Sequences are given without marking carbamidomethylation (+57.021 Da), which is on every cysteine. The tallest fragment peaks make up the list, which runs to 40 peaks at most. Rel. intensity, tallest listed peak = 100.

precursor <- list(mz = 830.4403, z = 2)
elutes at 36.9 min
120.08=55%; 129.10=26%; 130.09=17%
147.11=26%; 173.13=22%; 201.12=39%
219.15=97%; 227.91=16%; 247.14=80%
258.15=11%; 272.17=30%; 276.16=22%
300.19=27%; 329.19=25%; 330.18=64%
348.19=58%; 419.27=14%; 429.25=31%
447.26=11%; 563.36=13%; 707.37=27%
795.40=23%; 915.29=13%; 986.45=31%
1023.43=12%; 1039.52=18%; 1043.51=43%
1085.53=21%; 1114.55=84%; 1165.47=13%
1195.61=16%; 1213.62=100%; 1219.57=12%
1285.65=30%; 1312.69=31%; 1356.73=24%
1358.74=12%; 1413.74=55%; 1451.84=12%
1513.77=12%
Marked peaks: none made
Matches: unidentified

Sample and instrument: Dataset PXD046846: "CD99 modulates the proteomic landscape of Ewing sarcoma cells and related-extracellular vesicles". The sample was obtained from Homo sapiens. Experimental condition: strain: TC-71; material: extracellular vesicles from cell culture medium; health: Ewing sarcoma; medium: IMDM with 10% vesicle-depleted fetal bovine serum; time: 24 h conditioning; extract: RIPA lysate, tryptic digest. The peptides come from proteins digested with trypsin. The mass spectrometer used for acquisition was Q Exactive.